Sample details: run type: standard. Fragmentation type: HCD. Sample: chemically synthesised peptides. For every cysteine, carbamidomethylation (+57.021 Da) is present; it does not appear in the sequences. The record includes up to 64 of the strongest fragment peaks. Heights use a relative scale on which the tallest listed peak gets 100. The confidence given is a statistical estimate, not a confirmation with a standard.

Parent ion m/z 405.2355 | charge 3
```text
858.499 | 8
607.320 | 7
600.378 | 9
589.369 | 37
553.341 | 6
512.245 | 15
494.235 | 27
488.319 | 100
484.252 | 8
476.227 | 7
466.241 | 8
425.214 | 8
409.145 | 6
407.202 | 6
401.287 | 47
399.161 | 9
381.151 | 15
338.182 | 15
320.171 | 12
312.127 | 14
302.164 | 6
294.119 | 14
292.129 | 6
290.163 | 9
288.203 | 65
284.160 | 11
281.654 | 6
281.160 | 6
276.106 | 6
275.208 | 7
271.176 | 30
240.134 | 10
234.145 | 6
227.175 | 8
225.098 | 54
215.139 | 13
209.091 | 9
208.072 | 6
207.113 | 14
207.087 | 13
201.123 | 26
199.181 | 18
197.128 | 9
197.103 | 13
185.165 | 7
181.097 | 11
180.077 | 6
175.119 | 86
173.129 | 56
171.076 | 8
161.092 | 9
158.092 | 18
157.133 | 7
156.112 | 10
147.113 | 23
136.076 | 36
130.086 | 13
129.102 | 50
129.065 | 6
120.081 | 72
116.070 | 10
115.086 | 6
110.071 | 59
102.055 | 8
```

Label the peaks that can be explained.
y1 = 175.12, y2 = 288.20, y3 = 401.29, y4 = 488.32, y5 = 589.37, b2 = 201.12, b3 = 338.18, b4 = 425.21, b5 = 512.25, y1-NH3 = 158.09, y2-NH3 = 271.18, y8-H2O = 858.50, b3-H2O = 320.17, b5-H2O = 494.24, b6-H2O = 607.32, a2 = 173.13, a5 = 484.25, int SH-CO = 197.10, int LT-H2O = 197.13, int LL-CO = 199.18, int SH-H2O = 207.09, int LT = 215.14, int SH = 225.10, int LL = 227.18, int SHS-H2O = 294.12, int SHS = 312.13, int SHSS = 399.16, immonium H = 110.07

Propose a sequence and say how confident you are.
ISHSSLTSLLR
Estimated confidence: 99%

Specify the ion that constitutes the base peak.
The peak at m/z 488.319 belongs to y4, i.e. the last 4 residues (SLLR), charge 1+.

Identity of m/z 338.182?
m/z 338.182, ion b3, the first 3 residues (ISH), charge 1+.

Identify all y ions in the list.
y1, y2, y3, y4 and y5.

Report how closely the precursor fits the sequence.
The error is +1.7 ppm, given a calculated m/z of 405.2348.